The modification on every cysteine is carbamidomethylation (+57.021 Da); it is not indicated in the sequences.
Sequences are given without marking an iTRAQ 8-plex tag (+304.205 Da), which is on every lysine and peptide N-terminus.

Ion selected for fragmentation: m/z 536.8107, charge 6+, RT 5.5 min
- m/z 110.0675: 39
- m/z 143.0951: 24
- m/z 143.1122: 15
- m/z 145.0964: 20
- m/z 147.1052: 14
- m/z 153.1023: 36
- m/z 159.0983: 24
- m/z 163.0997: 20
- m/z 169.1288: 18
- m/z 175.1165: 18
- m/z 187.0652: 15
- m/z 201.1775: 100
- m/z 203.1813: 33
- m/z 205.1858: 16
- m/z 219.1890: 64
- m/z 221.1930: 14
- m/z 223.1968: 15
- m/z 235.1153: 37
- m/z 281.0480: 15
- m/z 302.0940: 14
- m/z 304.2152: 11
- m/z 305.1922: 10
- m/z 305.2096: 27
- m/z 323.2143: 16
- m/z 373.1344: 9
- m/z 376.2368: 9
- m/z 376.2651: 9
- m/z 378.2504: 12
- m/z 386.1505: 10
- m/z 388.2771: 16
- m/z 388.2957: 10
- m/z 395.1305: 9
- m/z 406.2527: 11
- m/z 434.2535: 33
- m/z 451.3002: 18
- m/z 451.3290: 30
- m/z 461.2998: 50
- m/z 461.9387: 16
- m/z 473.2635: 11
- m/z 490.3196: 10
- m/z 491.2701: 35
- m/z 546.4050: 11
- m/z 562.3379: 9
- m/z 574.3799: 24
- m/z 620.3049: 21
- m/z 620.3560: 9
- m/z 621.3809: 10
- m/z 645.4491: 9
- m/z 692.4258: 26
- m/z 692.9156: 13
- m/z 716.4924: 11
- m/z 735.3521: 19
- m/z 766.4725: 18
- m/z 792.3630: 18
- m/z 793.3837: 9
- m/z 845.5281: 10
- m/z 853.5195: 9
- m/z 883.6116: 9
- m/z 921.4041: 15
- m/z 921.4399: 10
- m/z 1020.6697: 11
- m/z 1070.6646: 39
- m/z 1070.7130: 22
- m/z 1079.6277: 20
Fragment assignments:
  883.6116 y2 +KK
  1020.6697 y3 +H
  434.2535 b1 +E
  491.2701 b2 +G
  792.3630 b5 +EDG
  921.4041 b6 +E
  473.2635 b2-H2O
  406.2527 a1
  305.2096 intact tag
Rank 1: EGEDGEAVIKPVPHEHKK, fairly confident, 90%
Formula: C115[13C]28H235N37[15N]4O41
Theoretical neutral mass: 3214.8385 Da
Share of listed intensity explained: 13%
Bond coverage: 6 of 17
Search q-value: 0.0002
From protein: Uncharacterized protein (Ahy_A08g040166, A0A445BYD2)
Protein positions: 63-80
Measured neutral mass: 3214.821 Da

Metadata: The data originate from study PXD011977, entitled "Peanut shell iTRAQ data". The sample was sourced from Arachis hypogaea. Experimental condition: run type: fraction series; material: shell; extract: high-pH reversed-phase peptide fraction; itraq channels: mixed treatment conditions. Digestion was done with trypsin. Analysis was carried out on TripleTOF 5600.